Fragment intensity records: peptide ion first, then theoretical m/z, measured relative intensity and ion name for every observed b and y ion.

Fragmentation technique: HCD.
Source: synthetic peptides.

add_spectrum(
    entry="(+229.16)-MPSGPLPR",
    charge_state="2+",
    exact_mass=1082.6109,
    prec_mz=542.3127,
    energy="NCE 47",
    masses=np.array([175.119, 272.172, 361.211, 362.211, 385.256, 458.263, 482.309, 539.330, 545.295, 602.317, 626.362, 699.370, 723.415, 812.454]),
    heights=np.array([32, 32, 81, 10, 2, 3, 9, 13, 14, 100, 12, 5, 46, 5]),
    ion=["y1", "y2", "b1", "y7²⁺", "y3", "b2", "y4", "y5", "b3", "b4", "y6", "b5", "y7", "b6"]
)

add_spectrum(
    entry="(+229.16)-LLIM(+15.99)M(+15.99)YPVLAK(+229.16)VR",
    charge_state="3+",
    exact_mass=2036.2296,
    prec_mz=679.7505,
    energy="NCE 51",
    masses=np.array([175.119, 274.187, 343.254, 351.745, 408.287, 456.338, 457.821, 506.347, 569.422, 587.879, 631.445, 702.482, 716.458, 815.566, 914.635, 1011.688, 1174.751]),
    heights=np.array([38, 7, 92, 2, 2, 100, 2, 16, 61, 3, 2, 7, 8, 10, 5, 18, 2]),
    ion=["y1", "y2", "b1", "y4²⁺", "y5²⁺", "b2", "y6²⁺", "y7²⁺", "b3", "y8²⁺", "y3", "y4", "b4", "y5", "y6", "y7", "y8"]
)

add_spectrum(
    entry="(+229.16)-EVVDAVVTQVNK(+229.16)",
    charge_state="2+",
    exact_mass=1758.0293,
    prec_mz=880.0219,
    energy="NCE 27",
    masses=np.array([359.213, 376.276, 458.281, 459.285, 490.319, 557.350, 589.387, 672.377, 717.446, 743.414, 818.493, 842.482, 917.562, 941.551, 1016.630, 1042.598, 1087.667, 1170.657, 1202.694, 1269.725, 1301.763, 1383.768, 1400.831]),
    heights=np.array([43, 27, 46, 9, 43, 39, 29, 100, 21, 37, 57, 59, 53, 42, 19, 10, 50, 7, 22, 10, 16, 4, 10]),
    ion=["b1", "y1", "b2", "y6²⁺", "y2", "b3", "y3", "b4", "y4", "b5", "y5", "b6", "y6", "b7", "y7", "b8", "y8", "b9", "y9", "b10", "y10", "b11", "y11"]
)

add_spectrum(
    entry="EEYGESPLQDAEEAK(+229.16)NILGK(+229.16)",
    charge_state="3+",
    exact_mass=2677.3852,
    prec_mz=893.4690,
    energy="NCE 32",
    masses=np.array([259.092, 376.276, 433.297, 546.381, 565.887, 601.405, 659.465, 665.927, 730.448, 765.966, 773.508, 823.480, 887.509, 944.051, 992.578, 1036.094, 1129.126]),
    heights=np.array([26, 26, 30, 33, 11, 15, 7, 19, 19, 30, 11, 37, 41, 15, 100, 41, 15]),
    ion=["b2", "y1", "y2", "y3", "y6²⁺", "y7²⁺", "y4", "y8²⁺", "y9²⁺", "y10²⁺", "y5", "y11²⁺", "y12²⁺", "y13²⁺", "y14²⁺", "y15²⁺", "y17²⁺"]
)

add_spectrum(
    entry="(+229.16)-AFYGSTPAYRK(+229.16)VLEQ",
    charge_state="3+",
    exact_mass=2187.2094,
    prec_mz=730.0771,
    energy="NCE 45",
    masses=np.array([147.076, 276.119, 301.207, 448.276, 488.271, 611.339, 666.896, 668.361, 755.393, 789.446, 845.529, 856.440, 1024.530, 1164.694, 1332.784, 1343.695, 1577.885]),
    heights=np.array([13, 2, 100, 80, 13, 27, 3, 33, 28, 1, 5, 16, 5, 2, 5, 2, 3]),
    ion=["y1", "y2", "b1", "b2", "y4", "b3", "y9²⁺", "b4", "b5", "y12²⁺", "y5", "b6", "b8", "y7", "y9", "b10", "y12"]
)

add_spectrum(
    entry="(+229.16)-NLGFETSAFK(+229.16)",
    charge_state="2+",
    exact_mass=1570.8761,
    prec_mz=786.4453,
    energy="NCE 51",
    masses=np.array([344.213, 376.276, 457.297, 514.319, 523.344, 594.381, 661.387, 681.413, 782.461, 790.430, 891.477]),
    heights=np.array([100, 17, 20, 32, 7, 3, 9, 2, 1, 7, 1]),
    ion=["b1", "y1", "b2", "b3", "y2", "y3", "b4", "y4", "y5", "b5", "b6"]
)

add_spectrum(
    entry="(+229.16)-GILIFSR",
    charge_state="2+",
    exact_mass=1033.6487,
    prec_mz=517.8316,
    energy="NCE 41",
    masses=np.array([175.119, 262.151, 287.192, 400.276, 409.219, 513.360, 522.303, 626.444, 635.388, 748.472, 773.512]),
    heights=np.array([55, 8, 18, 44, 7, 100, 7, 57, 10, 5, 12]),
    ion=["y1", "y2", "b1", "b2", "y3", "b3", "y4", "b4", "y5", "y6", "b5"]
)

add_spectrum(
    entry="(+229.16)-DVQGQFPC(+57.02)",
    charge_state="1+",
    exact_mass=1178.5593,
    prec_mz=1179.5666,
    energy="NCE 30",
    masses=np.array([179.048, 276.101, 345.197, 423.170, 444.266, 572.324, 629.346, 736.308, 757.404, 904.473, 1001.525]),
    heights=np.array([2, 20, 19, 7, 22, 36, 19, 2, 100, 94, 3]),
    ion=["y1", "y2", "b1", "y3", "b2", "b3", "b4", "y6", "b5", "b6", "b7"]
)

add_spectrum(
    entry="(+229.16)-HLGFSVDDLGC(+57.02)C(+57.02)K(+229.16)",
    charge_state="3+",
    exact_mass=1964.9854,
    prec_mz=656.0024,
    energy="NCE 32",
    masses=np.array([268.657, 269.171, 342.705, 348.672, 367.229, 376.276, 386.221, 433.725, 435.755, 480.313, 493.269, 536.306, 537.335, 550.782, 607.324, 635.835, 684.403, 696.337, 753.359, 771.435, 866.443, 870.503, 981.469, 985.530, 1096.496, 1100.557, 1213.641, 1270.663]),
    heights=np.array([5, 4, 8, 15, 12, 27, 21, 3, 3, 11, 22, 59, 17, 100, 7, 8, 17, 30, 84, 13, 9, 4, 6, 6, 9, 23, 4, 6]),
    ion=["y2²⁺", "b3²⁺", "b4²⁺", "y3²⁺", "b1", "y1", "b5²⁺", "y5²⁺", "b6²⁺", "b2", "b7²⁺", "y2", "b3", "b8²⁺", "b9²⁺", "b10²⁺", "b4", "y3", "y4", "b5", "y5", "b6", "y6", "b7", "y7", "b8", "b9", "b10"]
)

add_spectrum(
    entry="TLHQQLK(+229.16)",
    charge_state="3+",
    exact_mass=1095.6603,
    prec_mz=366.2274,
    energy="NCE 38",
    masses=np.array([240.632, 352.198, 376.276, 480.257, 489.360, 608.315, 617.418, 745.477]),
    heights=np.array([1, 14, 100, 7, 18, 2, 5, 3]),
    ion=["b4²⁺", "b3", "y1", "b4", "y2", "b5", "y3", "y4"]
)

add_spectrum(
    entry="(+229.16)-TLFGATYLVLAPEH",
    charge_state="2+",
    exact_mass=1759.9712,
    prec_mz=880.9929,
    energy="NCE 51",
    masses=np.array([156.077, 285.119, 331.218, 382.172, 444.302, 591.370, 648.392, 719.429, 820.477, 983.540]),
    heights=np.array([100, 8, 44, 6, 35, 22, 30, 27, 20, 3]),
    ion=["y1", "y2", "b1", "y3", "b2", "b3", "b4", "b5", "b6", "b7"]
)

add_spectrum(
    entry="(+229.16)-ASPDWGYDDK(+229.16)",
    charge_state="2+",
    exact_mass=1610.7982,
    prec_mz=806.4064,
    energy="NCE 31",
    masses=np.array([301.207, 376.276, 388.239, 491.303, 600.319, 606.330, 612.790, 769.393, 786.398, 826.414, 843.420, 1006.483, 1012.494, 1121.510, 1127.521, 1224.573, 1236.537, 1311.605]),
    heights=np.array([35, 83, 60, 47, 100, 12, 5, 10, 12, 21, 5, 3, 83, 43, 4, 48, 43, 24]),
    ion=["b1", "y1", "b2", "y2", "b4", "y3", "y8²⁺", "y4", "b5", "y5", "b6", "b7", "y6", "b8", "y7", "y8", "b9", "y9"]
)

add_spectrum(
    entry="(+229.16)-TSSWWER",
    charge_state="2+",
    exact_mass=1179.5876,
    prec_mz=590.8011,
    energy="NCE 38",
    masses=np.array([175.119, 304.162, 331.218, 418.250, 490.241, 505.282, 676.320, 691.361, 763.352, 850.384, 877.441, 1006.483]),
    heights=np.array([100, 7, 12, 8, 4, 31, 3, 34, 3, 9, 12, 10]),
    ion=["y1", "y2", "b1", "b2", "y3", "b3", "y4", "b4", "y5", "y6", "b5", "b6"]
)

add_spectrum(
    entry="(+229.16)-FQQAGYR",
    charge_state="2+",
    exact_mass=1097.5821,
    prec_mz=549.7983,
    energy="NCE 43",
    masses=np.array([175.119, 338.182, 377.239, 395.204, 466.241, 505.297, 594.299, 633.356, 704.393, 722.358, 761.414]),
    heights=np.array([100, 6, 46, 12, 16, 60, 11, 55, 26, 19, 34]),
    ion=["y1", "y2", "b1", "y3", "y4", "b2", "y5", "b3", "b4", "y6", "b5"]
)